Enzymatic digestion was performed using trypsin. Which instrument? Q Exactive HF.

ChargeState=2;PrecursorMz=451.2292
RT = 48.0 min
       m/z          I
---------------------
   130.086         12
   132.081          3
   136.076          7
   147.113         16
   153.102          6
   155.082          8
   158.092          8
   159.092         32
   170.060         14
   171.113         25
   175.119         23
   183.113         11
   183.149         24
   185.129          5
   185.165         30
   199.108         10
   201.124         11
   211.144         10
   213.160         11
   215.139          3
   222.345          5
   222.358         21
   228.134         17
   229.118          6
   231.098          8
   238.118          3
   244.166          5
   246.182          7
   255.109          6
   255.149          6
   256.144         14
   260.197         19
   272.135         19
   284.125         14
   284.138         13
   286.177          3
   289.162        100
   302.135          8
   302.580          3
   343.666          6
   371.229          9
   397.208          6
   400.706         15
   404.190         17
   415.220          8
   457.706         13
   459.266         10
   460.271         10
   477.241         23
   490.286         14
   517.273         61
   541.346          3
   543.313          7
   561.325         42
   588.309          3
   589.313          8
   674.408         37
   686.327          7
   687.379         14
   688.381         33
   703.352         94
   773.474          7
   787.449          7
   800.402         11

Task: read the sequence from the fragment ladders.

The precursor has m/z 451.2292 and charge 2+, which gives a neutral mass of 900.444 Da.

y-ion series, C-terminus onward, starting at 19.018 (water plus a proton):
y1 175.119: +156.101 = R
y2 289.162: +114.043 = N
y3 404.190: +115.028 = D
y4 517.273: +113.083 = L/I
y5 703.352: +186.079 = W
y6 800.402: +97.050 = P
Gap from the last y ion to MH+: 101.05 = T

Matched peptide: TPWLDNR. Calculated mass: 900.445 Da. The masses do not tell L from I, so that choice is not read from the ladders.

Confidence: 99%
Identified fragments: 158.092 y1-NH3, 159.092 imm. W, 171.113 a2, 175.119 y1, 199.108 b2, 201.124 LD-CO internal, 229.118 LD internal, 256.144 PW-CO internal, 272.135 y2-NH3, 284.138 PW internal, 289.162 y2, 343.666 y5-NH3++, 400.706 y6++, 404.190 y3, 517.273 y4, 686.327 y5-NH3, 703.352 y5, 800.402 y6